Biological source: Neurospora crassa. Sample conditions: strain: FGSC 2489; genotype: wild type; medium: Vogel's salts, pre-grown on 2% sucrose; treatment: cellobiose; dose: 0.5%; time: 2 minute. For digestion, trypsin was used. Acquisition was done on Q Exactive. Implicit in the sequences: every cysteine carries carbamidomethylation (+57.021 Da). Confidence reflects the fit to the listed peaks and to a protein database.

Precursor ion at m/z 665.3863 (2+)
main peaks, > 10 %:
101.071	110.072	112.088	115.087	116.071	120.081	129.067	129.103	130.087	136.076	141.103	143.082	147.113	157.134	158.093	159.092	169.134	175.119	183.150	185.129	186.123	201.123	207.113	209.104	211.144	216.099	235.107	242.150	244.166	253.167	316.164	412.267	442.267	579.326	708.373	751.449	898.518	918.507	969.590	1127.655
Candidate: AALRPLQ[Deamidated]FVSAR
Chance of being right: 99%
Could also be: none found
Mods: deamidation on Q7; Theoretical neutral mass: 1328.7565 Da; Error: +1.2 ppm; Backbone bonds with an ion: 6 of 11; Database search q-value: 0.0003; Protein: Small ribosomal subunit protein eS7 (crp-15, O43105); Position in protein: 42-53; Observed mass: 1328.758 Da; Residues the ladder does not order: L3-R4, P5-L6, V9-A11
Fragment matches: 112.09 = Imm-R-NH3; 115.09 = a(2); 120.08 = Imm-F; 143.08 = b(2); 157.13 = int(AL-CO); 158.09 = y(1)-NH3; 175.12 = y(1); 183.15 = int(PL-CO); 185.13 = int(AL); 211.14 = int(PL); 316.16 = y(3)-NH3; 412.27 = b(4); 579.33 = y(5); 708.37 = y(6); 751.45 = b(7); 898.52 = b(8); 918.51 = y(8)